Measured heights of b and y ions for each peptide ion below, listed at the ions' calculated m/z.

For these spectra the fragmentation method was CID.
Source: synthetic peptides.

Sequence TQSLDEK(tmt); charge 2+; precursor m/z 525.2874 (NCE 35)
(230.114 43) <b2>
(317.146 8) <b3>
(367.218 1) <y4(2+)>
(376.276 33) <y1>
(410.734 3) <y5(2+)>
(430.230 12) <b4>
(474.764 4) <y6(2+)>
(505.318 36) <y2>
(545.257 14) <b5>
(620.345 53) <y3>
(674.299 5) <b6>
(733.429 19) <y4>
(820.461 100) <y5>

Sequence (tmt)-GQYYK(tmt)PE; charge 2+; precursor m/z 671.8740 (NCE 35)
(245.113 3) <y2>
(287.192 3) <b1>
(415.250 7) <b2>
(549.821 100) <b5(2+)>
(578.314 8) <b3>
(598.347 5) <b6(2+)>
(602.371 5) <y3>
(741.377 9) <b4>
(765.434 8) <y4>
(928.498 9) <y5>
(1056.556 2) <y6>
(1098.635 3) <b5>

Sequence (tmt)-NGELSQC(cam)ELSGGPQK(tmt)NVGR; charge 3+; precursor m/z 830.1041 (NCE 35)
(331.209 7) <y3>
(344.213 14) <b1>
(401.235 7) <b2>
(445.252 14) <y4>
(514.314 14) <y7(2+)>
(530.277 54) <b3>
(542.825 21) <y8(2+)>
(571.336 32) <y9(2+)>
(614.852 46) <y10(2+)>
(643.361 61) <b4>
(671.394 93) <y11(2+)>
(730.393 21) <b5>
(735.915 11) <y12(2+)>
(802.510 39) <y5>
(815.930 46) <y13(2+)>
(858.452 39) <b6>
(879.960 14) <y14(2+)>
(923.476 43) <y15(2+)>
(930.568 11) <y6>
(980.018 61) <y16(2+)>
(1018.482 14) <b7>
(1022.530 21) <b15(2+)>
(1027.621 25) <y7>
(1044.539 14) <y17(2+)>
(1073.050 64) <y18(2+)>
(1079.552 25) <b16(2+)>
(1084.642 14) <y8>
(1129.086 21) <b17(2+)>
(1141.664 36) <y9>
(1147.525 57) <b8>
(1157.597 100) <b18(2+)>
(1228.696 32) <y10>
(1260.609 18) <b9>
(1341.780 7) <y11>
(1347.641 7) <b10>
(1404.663 7) <b11>
(1461.684 7) <b12>
(1470.823 4) <y12>

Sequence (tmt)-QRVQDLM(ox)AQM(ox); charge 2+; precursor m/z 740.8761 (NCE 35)
(428.746 20) <b5(2+)>
(558.805 20) <b7(2+)>
(625.268 40) <y5>
(658.353 100) <b9(2+)>
(856.484 100) <b5>
(969.568 20) <b6>

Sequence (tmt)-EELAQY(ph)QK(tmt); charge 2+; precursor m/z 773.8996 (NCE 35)
(359.213 42) <b1>
(376.276 67) <y1>
(438.215 1) <y4(2+)>
(473.733 14) <y5(2+)>
(488.255 89) <b2>
(504.334 15) <y2>
(530.276 7) <y6(2+)>
(594.797 6) <y7(2+)>
(601.339 76) <b3>
(672.377 72) <b4>
(747.364 50) <y3>
(800.435 36) <b5>
(875.423 6) <y4>
(946.460 100) <y5>
(1043.465 15) <b6>
(1059.544 67) <y6>
(1171.523 43) <b7>
(1188.586 18) <y7>

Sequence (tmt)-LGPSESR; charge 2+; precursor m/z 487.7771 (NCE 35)
(175.119 6) <y1>
(262.151 73) <y2>
(288.143 2) <y5(2+)>
(316.654 1) <y6(2+)>
(343.254 13) <b1>
(391.194 1) <y3>
(400.276 10) <b2>
(478.226 29) <y4>
(497.328 1) <b3>
(575.278 5) <y5>
(584.361 9) <b4>
(632.300 18) <y6>
(713.403 100) <b5>
(800.435 10) <b6>

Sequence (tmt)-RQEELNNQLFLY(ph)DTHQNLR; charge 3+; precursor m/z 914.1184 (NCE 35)
(288.203 2) <y2>
(322.190 3) <b3(2+)>
(334.185 1) <y5(2+)>
(384.709 2) <y6(2+)>
(386.271 9) <b1>
(402.246 7) <y3>
(442.223 2) <y7(2+)>
(443.253 2) <b5(2+)>
(500.275 10) <b6(2+)>
(514.330 4) <b2>
(530.305 16) <y4>
(557.296 23) <b7(2+)>
(563.737 6) <y8(2+)>
(620.280 12) <y9(2+)>
(621.325 100) <b8(2+)>
(643.372 9) <b3>
(667.363 20) <y5>
(677.867 67) <b9(2+)>
(693.814 19) <y10(2+)>
(750.356 11) <y11(2+)>
(751.402 61) <b10(2+)>
(768.411 53) <y6>
(772.415 11) <b4>
(807.944 32) <b11(2+)>
(814.385 3) <y12(2+)>
(871.406 3) <y13(2+)>
(883.438 40) <y7>
(885.499 12) <b5>
(928.428 9) <y14(2+)>
(929.459 14) <b12(2+)>
(984.970 4) <y15(2+)>
(986.972 34) <b13(2+)>
(999.542 9) <b6>
(1037.496 3) <b14(2+)>
(1049.491 8) <y16(2+)>
(1106.025 6) <b15(2+)>
(1113.585 14) <b7>
(1126.468 34) <y8>
(1170.055 12) <b16(2+)>
(1178.042 2) <y18(2+)>
(1227.076 7) <b17(2+)>
(1239.552 32) <y9>
(1241.644 14) <b8>
(1283.618 14) <b18(2+)>
(1354.728 16) <b9>
(1386.620 34) <y10>
(1499.704 8) <y11>
(1501.796 7) <b10>
(1614.880 2) <b11>
(1741.806 1) <y13>

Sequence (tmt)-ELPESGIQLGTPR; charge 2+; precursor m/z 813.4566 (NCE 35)
(272.172 2) <y2>
(359.213 43) <b1>
(430.241 3) <y4>
(472.297 45) <b2>
(543.325 4) <y5>
(569.350 2) <b3>
(577.812 1) <y11(2+)>
(634.354 2) <y12(2+)>
(671.383 5) <y6>
(698.392 17) <b4>
(784.468 2) <y7>
(785.424 5) <b5>
(841.489 6) <y8>
(842.446 9) <b6>
(928.521 21) <y9>
(955.530 8) <b7>
(1057.564 4) <y10>
(1083.588 10) <b8>
(1154.616 100) <y11>
(1196.672 7) <b9>
(1253.694 3) <b10>
(1267.700 24) <y12>
(1354.742 7) <b11>
(1451.794 2) <b12>

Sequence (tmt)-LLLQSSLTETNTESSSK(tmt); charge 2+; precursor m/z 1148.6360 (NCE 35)
(343.254 21) <b1>
(376.276 12) <y1>
(456.338 68) <b2>
(463.308 16) <y2>
(541.780 9) <y8(2+)>
(550.340 25) <y3>
(569.422 57) <b3>
(637.372 72) <y4>
(697.481 84) <b4>
(713.367 2) <y11(2+)>
(756.883 17) <y12(2+)>
(766.414 44) <y5>
(784.513 53) <b5>
(867.462 36) <y6>
(871.545 41) <b6>
(981.505 44) <y7>
(984.629 48) <b7>
(1082.553 100) <y8>
(1085.677 39) <b8>
(1211.595 41) <y9>
(1214.719 52) <b9>
(1312.643 82) <y10>
(1315.767 19) <b10>
(1425.727 48) <y11>
(1429.810 13) <b11>
(1512.759 54) <y12>
(1530.858 6) <b12>
(1599.791 83) <y13>
(1659.900 25) <b13>
(1727.850 30) <y14>
(1746.932 6) <b14>
(1833.964 2) <b15>
(1840.934 23) <y15>
(1920.996 3) <b16>
(1954.018 27) <y16>

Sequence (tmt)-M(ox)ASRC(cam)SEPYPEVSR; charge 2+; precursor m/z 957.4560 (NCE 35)
(361.219 13) <y3>
(587.315 7) <y5>
(664.302 1) <b9(2+)>
(690.322 5) <y11(2+)>
(691.376 3) <b4>
(733.838 3) <y12(2+)>
(769.357 3) <y13(2+)>
(777.350 2) <b11(2+)>
(826.884 5) <b12(2+)>
(847.431 100) <y7>
(851.406 2) <b5>
(870.400 6) <b13(2+)>
(938.439 3) <b6>
(976.473 3) <y8>
(1063.505 3) <y9>
(1067.481 37) <b7>
(1223.536 7) <y10>
(1327.597 5) <b9>
(1466.669 1) <y12>
(1537.706 1) <y13>
(1553.693 10) <b11>
(1739.793 3) <b13>